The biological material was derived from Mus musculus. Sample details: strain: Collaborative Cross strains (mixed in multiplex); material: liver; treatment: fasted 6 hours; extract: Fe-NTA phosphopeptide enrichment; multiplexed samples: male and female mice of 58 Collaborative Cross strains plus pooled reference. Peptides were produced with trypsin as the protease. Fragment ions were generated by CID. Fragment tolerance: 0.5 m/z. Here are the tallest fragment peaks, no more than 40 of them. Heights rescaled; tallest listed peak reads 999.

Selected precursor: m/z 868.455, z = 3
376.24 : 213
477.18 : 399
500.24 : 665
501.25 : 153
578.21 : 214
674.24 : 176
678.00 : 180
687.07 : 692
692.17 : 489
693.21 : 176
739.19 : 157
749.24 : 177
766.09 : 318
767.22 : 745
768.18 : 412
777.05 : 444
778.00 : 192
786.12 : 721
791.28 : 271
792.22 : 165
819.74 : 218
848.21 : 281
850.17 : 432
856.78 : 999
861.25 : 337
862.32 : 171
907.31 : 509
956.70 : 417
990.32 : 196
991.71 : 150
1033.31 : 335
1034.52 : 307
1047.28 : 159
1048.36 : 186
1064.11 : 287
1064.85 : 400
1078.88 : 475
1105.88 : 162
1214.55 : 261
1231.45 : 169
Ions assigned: y1 +K[TMT6plex] 376.24, y2 +T 477.18, y3 +T 578.21, y4 +N 692.17, y5 +V 791.28, y7 +QA 990.32, y11(2+) 687.07, y13(2+) +PT 786.12, b5 766.09, b8 +VPA 1033.31, b10 +PT 1231.45, b17(2+) 956.70, b19(2+) +NT 1064.11, y4-H2O 674.24, b6-H3PO4 767.22, b6-NH3 848.21, b16(2+) or b17-H3PO4(2+) 907.31, b20-H2O(2+) or b20-NH3(2+) 1105.88, y4+i 693.21, b6-H3PO4+i 768.18, y5+i 792.22
Peptide matches:
1) [TMT6plex]-NSS[Phospho]PAVPAPTPEGVQAVNTTK[TMT6plex] (likely, 75%)
2) [TMT6plex]-NS[Phospho]SPAVPAPTPEGVQAVNTTK[TMT6plex] (unlikely, 25%)
The doubt is over which residue is modified.
Taxon: Mus musculus; Precursor neutral mass: 2602.343 Da